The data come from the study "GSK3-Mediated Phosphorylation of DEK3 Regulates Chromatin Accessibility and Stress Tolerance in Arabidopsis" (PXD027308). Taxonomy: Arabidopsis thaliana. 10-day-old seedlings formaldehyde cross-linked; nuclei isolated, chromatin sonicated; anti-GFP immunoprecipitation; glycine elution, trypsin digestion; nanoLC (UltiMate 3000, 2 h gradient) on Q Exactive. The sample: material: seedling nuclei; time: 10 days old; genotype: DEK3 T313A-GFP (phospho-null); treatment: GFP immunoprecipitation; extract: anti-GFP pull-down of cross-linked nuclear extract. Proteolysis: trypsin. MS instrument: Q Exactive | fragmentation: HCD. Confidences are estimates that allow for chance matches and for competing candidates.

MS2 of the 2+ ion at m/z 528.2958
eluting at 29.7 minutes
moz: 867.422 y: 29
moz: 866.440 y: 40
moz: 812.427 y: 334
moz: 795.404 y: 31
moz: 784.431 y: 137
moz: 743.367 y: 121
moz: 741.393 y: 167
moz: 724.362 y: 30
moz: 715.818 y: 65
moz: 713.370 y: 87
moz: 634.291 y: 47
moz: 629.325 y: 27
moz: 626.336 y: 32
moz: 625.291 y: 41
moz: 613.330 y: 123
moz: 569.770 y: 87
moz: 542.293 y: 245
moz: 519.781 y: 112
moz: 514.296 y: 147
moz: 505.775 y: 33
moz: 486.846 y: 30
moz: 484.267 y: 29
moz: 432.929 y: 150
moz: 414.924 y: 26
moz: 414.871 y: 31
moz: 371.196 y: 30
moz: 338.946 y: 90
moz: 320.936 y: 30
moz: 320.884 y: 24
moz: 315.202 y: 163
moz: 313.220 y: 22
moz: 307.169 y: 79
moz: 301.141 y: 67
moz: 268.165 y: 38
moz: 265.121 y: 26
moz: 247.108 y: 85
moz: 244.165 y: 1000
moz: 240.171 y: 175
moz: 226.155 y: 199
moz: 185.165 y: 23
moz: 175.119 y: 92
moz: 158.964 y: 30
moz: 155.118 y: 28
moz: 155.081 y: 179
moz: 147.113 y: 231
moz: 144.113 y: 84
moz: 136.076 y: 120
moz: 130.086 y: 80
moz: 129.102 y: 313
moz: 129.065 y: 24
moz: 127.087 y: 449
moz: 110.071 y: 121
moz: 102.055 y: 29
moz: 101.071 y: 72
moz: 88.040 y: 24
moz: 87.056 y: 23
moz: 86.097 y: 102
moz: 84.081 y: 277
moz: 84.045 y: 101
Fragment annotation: 147.113 [y1], 244.165 [y2], 315.202 [y3], 626.336 [y6], 713.370 [y7], 741.393 [b7], 371.196 [b7++], 812.427 [b8], 129.102 [y1-H2O], 130.086 [y1-NH3], 226.155 [y2-H2O], 724.362 [b7-NH3], 795.404 [b8-NH3], 784.431 [a8], 519.781 [p-NH3++], 84.081 [imm K-NH3], 86.097 [imm L/I], 110.071 [imm H]
Leading candidate: TKLSSHSAPK - fairly confident
Mods: none
Theoretical neutral mass: 1054.5771 Da
Matched intensity: 52%
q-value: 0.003